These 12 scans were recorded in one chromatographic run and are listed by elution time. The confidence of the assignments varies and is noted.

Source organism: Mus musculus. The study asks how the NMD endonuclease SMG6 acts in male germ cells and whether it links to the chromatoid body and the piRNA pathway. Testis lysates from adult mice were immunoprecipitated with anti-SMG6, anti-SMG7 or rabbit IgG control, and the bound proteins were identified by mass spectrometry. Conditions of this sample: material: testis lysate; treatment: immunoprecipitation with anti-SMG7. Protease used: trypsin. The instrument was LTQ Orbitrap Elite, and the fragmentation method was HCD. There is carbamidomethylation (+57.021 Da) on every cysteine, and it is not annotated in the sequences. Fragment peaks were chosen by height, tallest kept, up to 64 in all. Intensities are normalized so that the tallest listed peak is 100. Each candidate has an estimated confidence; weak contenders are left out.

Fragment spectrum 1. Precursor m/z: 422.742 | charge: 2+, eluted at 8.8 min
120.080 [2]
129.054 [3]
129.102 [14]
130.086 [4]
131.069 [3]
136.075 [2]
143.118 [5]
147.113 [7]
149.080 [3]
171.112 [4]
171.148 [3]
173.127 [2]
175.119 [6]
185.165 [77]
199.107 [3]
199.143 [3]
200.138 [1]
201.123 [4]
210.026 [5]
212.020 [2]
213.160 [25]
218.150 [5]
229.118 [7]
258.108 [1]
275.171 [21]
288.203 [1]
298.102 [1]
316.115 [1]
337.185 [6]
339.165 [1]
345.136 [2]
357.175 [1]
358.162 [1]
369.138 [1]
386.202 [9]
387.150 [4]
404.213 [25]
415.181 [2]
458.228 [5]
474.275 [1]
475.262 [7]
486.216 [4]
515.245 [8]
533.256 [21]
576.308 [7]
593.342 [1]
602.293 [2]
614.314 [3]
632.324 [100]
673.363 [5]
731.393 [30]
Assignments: 129.102 [y(1)-H2O]; 130.086 [y(1)-NH3]; 147.113 [y(1)]; 171.148 [int(VV-CO)]; 185.165 [a(2)]; 199.143 [int(VV)]; 200.138 [y(2)-H2O]; 201.123 [y(2)-NH3]; 213.160 [b(2)]; 218.150 [y(2)]; 229.118 [int(VE)]; 258.108 [int(EGA)]; 275.171 [y(3)]; 298.102 [int(EEG-H2O)]; 316.115 [int(EEG)]; 358.162 [int(VEE)]; 386.202 [y(4)-H2O]; 387.150 [int(EEGA)]; 404.213 [y(4)]; 415.181 [int(VEEG)]; 515.245 [y(5)-H2O]; 533.256 [y(5)]; 614.314 [y(6)-H2O]; 632.324 [y(6)]; 731.393 [y(7)]
Candidate peptides:
1. IVVEEGAK (0.99)
Chemical formula: C37H65N9O13; Theoretical neutral mass: 843.4702 Da; Species: Mus musculus; Neutral mass: 843.469 Da

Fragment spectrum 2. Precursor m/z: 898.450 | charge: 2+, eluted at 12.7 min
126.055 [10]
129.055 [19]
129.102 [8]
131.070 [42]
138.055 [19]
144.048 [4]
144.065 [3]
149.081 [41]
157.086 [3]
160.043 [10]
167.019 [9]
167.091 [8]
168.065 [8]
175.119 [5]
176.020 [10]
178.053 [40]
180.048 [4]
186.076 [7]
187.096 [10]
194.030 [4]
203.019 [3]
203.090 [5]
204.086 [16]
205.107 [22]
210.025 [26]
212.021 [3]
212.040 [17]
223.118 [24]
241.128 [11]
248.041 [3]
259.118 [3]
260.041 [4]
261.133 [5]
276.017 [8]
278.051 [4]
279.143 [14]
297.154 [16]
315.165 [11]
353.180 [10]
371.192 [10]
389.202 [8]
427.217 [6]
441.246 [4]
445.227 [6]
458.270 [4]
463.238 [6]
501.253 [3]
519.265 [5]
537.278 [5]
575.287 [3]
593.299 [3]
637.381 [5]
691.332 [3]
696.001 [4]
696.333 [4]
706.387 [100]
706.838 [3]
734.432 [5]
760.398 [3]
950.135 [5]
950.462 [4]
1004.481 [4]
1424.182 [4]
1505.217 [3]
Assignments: nothing assigned
Candidate peptides: unassigned
Neutral mass: 1794.885 Da

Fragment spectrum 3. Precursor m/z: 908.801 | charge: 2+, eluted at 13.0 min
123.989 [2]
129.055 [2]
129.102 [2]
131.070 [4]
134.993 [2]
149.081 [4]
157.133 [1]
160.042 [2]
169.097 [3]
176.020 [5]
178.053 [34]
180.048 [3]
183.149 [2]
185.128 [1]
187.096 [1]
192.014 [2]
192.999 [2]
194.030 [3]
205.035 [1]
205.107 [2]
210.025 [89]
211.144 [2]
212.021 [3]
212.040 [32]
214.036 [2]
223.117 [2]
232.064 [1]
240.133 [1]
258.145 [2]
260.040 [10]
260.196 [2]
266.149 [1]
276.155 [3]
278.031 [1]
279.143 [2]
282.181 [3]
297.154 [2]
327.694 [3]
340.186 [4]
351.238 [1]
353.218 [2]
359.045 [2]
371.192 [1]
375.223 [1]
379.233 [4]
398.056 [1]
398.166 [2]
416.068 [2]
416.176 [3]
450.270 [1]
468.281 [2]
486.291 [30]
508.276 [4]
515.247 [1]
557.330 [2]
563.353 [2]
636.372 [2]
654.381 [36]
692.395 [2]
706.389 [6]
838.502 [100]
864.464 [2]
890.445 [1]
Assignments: nothing assigned
Candidate peptides: none found
Neutral mass: 1815.587 Da

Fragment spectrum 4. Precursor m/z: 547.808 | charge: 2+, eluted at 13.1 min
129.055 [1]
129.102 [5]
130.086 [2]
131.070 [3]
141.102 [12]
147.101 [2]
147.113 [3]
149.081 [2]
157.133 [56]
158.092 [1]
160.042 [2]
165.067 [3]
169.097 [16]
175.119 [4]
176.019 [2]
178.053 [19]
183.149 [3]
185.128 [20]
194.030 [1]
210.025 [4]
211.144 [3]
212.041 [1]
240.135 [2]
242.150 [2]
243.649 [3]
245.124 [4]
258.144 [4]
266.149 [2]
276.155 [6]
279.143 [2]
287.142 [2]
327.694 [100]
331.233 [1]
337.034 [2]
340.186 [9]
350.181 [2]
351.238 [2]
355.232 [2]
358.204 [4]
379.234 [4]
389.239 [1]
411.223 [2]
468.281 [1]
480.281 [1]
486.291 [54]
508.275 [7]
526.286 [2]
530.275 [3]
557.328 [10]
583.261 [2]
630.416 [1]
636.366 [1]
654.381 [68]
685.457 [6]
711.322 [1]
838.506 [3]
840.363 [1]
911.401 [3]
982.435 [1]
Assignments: nothing assigned
Candidate peptides: unknown
Neutral mass: 1093.601 Da

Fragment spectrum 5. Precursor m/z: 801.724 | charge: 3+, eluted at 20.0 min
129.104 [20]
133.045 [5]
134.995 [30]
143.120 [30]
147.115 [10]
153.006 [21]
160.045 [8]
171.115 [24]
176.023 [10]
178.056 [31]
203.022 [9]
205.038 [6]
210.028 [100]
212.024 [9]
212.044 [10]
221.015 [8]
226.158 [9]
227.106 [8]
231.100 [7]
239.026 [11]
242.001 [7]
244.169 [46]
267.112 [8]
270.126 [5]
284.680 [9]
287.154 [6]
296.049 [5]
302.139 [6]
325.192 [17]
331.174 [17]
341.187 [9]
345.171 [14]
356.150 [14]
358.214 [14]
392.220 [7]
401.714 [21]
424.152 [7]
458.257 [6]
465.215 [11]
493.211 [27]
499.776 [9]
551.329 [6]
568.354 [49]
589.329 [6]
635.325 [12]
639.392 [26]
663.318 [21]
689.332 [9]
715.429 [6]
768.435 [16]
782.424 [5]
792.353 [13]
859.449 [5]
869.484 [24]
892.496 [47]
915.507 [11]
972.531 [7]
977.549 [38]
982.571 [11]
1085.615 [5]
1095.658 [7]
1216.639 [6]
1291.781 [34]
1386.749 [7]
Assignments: 147.115 [y(1)]; 345.171 [y(4)-NH3]; 859.449 [y(9)]; 1216.639 [y(13)]
Candidate peptides:
1. SLSLCCKSGPPAANTKPNSAGSAK (0.45)
2. RRESTSPKPADSACSSPVPSTGK as its M+1 isotope (0.10)
Neutral mass: 2402.150 Da

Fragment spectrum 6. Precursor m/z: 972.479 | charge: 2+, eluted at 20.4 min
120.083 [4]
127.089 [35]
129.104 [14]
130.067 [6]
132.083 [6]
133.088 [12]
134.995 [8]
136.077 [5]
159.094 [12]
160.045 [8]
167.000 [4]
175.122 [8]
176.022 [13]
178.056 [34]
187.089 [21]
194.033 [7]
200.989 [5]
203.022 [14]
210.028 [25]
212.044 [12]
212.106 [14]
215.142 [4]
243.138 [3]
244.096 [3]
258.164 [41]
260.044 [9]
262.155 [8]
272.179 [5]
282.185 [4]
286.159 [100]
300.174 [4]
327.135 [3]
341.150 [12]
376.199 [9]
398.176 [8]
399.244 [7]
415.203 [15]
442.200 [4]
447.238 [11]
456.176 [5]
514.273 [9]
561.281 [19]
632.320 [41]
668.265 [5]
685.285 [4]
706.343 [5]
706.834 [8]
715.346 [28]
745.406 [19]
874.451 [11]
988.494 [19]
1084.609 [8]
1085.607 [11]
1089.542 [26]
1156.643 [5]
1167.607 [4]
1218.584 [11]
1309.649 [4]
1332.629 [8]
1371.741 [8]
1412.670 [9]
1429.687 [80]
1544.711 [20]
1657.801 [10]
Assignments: 120.083 [imm F]; 175.122 [y(1)]; 988.494 [y(10)]; 1089.542 [y(11)]; 1657.801 [y(15)-NH3]
Candidate peptides:
1. DPGRIRCTGAFASPGEPR (0.30)
2. ISAQGRSSSNVNGGPELDR (0.20)
Neutral mass: 1942.943 Da

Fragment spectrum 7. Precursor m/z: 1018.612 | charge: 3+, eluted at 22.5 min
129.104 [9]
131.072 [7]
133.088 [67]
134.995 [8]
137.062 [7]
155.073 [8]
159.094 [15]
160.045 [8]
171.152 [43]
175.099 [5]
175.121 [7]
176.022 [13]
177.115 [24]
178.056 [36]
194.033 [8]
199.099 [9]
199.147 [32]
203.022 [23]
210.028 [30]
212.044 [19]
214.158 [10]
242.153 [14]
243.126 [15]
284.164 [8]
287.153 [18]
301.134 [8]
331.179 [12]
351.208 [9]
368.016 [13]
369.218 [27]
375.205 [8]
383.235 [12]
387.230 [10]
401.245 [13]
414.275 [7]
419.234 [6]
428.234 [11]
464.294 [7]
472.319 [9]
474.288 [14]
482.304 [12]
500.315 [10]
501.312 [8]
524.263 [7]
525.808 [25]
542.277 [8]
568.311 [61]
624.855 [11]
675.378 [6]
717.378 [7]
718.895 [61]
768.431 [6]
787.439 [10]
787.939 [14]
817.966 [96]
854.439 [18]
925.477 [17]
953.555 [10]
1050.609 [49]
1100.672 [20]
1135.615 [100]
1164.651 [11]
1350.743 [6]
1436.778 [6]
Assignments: nothing assigned
Candidate peptides: unknown
Neutral mass: 3052.814 Da

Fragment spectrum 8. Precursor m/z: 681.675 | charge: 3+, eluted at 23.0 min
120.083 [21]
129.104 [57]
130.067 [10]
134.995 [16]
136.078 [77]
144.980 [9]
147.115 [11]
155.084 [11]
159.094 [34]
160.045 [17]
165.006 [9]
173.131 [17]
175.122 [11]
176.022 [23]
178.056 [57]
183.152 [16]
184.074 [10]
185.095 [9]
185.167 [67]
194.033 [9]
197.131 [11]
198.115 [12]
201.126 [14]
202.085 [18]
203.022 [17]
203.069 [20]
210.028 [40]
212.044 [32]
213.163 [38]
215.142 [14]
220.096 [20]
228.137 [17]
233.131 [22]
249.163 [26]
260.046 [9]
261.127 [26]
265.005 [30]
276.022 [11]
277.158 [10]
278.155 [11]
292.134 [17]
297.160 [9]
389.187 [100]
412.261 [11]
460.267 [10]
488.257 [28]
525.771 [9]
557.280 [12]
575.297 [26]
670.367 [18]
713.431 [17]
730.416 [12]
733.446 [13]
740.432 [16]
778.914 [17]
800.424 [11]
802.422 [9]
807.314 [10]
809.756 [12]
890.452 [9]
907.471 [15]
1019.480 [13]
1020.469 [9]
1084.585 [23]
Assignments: nothing assigned
Candidate peptides: not identified
Neutral mass: 2042.003 Da

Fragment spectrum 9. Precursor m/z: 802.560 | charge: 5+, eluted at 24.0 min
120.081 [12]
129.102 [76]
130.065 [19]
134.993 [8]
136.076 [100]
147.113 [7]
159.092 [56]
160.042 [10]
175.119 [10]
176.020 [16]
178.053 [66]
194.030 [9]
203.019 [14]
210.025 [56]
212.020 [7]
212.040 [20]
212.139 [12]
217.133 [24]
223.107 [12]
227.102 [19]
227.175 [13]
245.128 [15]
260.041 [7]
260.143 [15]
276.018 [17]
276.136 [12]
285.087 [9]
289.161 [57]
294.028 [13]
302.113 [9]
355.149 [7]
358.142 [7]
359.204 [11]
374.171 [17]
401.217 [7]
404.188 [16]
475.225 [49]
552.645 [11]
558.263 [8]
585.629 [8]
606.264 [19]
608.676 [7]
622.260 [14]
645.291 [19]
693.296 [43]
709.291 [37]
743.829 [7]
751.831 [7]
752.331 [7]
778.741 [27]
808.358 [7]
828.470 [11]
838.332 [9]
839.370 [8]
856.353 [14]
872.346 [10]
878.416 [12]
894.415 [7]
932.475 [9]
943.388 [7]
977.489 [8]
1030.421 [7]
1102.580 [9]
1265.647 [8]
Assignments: 120.081 [imm F]; 136.076 [imm Y]; 159.092 [imm W]; 175.119 [y(1)]; 260.143 [b(2)]; 289.161 [y(2)]; 374.171 [int(PEF)]; 404.188 [y(3)]; 475.225 [y(4)]; 606.264 [y(5)]; 693.296 [y(6)]; 751.831 [b(12)^2]; 752.331 [b(12)^2 13C]; 856.353 [y(7)]; 943.388 [y(8)]; 1030.421 [y(9)]
Candidate peptides:
1. MKPFPM(+15.99)EPYNHNPSEVKVPEFYWDSSYSMADNR (0.75)
2. M(+15.99)KPFPMEPYNHNPSEVKVPEFYWDSSYSMADNR (0.10)
Species: Mus musculus; Neutral mass: 4007.764 Da

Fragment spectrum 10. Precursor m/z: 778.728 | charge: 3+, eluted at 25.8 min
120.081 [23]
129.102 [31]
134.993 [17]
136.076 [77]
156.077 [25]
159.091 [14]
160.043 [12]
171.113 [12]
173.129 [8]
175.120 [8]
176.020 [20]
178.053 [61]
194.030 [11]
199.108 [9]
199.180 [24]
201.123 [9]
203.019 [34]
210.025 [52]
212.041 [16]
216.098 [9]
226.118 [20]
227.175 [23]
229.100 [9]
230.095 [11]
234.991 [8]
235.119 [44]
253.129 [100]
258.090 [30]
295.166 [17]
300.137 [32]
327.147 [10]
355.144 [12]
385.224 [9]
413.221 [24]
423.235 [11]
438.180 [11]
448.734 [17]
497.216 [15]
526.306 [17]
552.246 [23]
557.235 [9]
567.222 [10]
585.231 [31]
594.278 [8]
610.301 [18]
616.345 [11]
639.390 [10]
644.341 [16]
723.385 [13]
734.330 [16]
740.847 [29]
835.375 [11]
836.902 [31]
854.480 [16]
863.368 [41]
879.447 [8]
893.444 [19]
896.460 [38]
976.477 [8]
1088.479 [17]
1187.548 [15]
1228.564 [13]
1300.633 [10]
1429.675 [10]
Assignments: 120.081 [imm F]; 156.077 [y(1)]; 199.180 [a(2)]; 227.175 [b(2)]; 235.119 [y(2)-H2O]; 253.129 [y(2)]; 300.137 [int(PMA)]; 355.144 [int(PPC)]; 413.221 [int(PMAL)]; 423.235 [y(4)]; 448.734 [y(8)^2]; 585.231 [int(PPCTE)]; 644.341 [int(PTFQGL)]; 723.385 [b(7)-H2O]; 740.847 [y(13)^2]; 854.480 [b(8)]; 896.460 [y(8)]
Candidate peptides:
1. LLSQPMALPPCTEPTFQGLPH (0.90)
Chemical formula: C105H164N26O30S2; Theoretical neutral mass: 2333.1548 Da; Species: Mus musculus; Neutral mass: 2333.162 Da

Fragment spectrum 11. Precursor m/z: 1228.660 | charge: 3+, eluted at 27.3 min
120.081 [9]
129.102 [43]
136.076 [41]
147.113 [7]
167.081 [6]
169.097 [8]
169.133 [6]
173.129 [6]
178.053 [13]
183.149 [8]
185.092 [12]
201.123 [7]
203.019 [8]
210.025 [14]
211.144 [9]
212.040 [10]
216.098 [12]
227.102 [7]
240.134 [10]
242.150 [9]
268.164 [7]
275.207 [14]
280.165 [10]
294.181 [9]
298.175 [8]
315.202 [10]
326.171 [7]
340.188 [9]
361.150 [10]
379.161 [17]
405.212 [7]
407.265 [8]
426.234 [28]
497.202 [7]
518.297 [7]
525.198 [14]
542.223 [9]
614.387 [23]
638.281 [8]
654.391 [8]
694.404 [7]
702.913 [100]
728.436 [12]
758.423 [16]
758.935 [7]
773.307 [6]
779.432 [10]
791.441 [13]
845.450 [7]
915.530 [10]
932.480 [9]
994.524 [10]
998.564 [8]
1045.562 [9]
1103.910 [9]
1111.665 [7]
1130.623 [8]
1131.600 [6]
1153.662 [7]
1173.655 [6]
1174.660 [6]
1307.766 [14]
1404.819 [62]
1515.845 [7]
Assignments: 120.081 [imm F]; 129.102 [y(1)-H2O]; 136.076 [imm Y]; 147.113 [y(1)]; 167.081 [int(PS-H2O)]; 173.129 [int(SL-CO)]; 183.149 [int(PI-CO)]; 185.092 [int(PS)]; 201.123 [int(SL)]; 211.144 [int(PI)]; 216.098 [b(2)]; 227.102 [int(EP)]; 242.150 [int(LQ)]; 275.207 [y(2)]; 280.165 [int(PSL-H2O)]; 294.181 [int(PPV)]; 298.175 [int(PSL)]; 326.171 [int(DPI)]; 340.188 [int(PLE)]; 361.150 [b(3)-H2O]; 379.161 [b(3)]; 405.212 [int(YLQ)]; 407.265 [int(PPVI)]; 426.234 [int(PSLQ)]; 518.297 [int(KLFE)]; 525.198 [b(4)-NH3]; 542.223 [b(4)]; 614.387 [y(5)]; 638.281 [b(5)-NH3]; 654.391 [y(11)^2]; 694.404 [y(12)-NH3^2]; 702.913 [y(12)^2]; 728.436 [int(PIKLFE)]; 758.423 [y(13)-NH3^2]; 915.530 [y(16)^2]; 998.564 [y(8)]; 1307.766 [y(11)]; 1404.819 [y(12)]; 1515.845 [y(13)-NH3]
Candidate peptides:
1. QSYYLQTQDPIKLFEPSLQPPVIQQQPLEKK (0.90)
Chemical formula: C170H267N41O50; Theoretical neutral mass: 3682.9610 Da; Species: Mus musculus; Neutral mass: 3682.958 Da

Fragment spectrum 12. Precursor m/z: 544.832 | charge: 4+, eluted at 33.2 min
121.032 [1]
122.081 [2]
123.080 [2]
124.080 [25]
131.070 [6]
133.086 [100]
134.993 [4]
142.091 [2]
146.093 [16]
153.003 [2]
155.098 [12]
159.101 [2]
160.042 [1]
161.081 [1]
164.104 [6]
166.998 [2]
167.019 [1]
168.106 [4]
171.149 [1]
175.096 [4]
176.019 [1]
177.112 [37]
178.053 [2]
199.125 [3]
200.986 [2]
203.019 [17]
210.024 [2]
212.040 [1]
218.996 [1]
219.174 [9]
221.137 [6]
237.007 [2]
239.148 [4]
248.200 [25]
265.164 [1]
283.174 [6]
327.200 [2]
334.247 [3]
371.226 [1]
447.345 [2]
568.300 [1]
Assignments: nothing assigned
Candidate peptides: unidentified
Neutral mass: 2175.299 Da